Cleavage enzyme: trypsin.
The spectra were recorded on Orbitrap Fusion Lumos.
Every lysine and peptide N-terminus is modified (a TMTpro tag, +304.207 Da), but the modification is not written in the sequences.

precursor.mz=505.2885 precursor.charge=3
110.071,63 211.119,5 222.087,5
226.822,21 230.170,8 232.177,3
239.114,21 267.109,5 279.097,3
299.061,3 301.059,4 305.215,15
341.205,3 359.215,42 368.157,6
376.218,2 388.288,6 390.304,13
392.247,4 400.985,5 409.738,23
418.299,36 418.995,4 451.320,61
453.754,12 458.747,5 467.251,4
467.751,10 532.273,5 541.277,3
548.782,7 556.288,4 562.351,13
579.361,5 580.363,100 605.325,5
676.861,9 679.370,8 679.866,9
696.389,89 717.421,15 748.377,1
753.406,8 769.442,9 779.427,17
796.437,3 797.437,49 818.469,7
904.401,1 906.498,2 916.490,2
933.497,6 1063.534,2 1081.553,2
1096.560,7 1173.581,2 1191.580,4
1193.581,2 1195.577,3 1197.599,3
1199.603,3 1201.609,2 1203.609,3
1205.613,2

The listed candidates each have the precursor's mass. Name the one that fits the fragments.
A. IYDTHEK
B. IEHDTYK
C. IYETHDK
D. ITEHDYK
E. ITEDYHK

Final answer: A, IYDTHEK.

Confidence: near certain, 99%
Labelled peaks: 110.071 (imm. H), 211.119 (int. TH-CO), 239.114 (int. TH), 267.109 (int. HE), 279.097 (int. YD), 305.215 (whole tag), 359.215 (y3++), 368.157 (int. THE), 390.304 (a1+), 409.738 (y4++), 418.299 (b1+), 451.320 (y1+), 458.747 (b5-H2O++), 467.251 (y5++), 467.751 (b5++), 532.273 (b6++), 548.782 (y6++), 562.351 (y2-H2O+), 580.363 (y2+), 696.389 (b3+), 717.421 (y3+), 769.442 (a4+), 779.427 (b4-H2O+), 797.437 (b4+), 818.469 (y4+), 916.490 (b5-H2O+), 933.497 (y5+), 1063.534 (b6+), 1096.560 (y6+)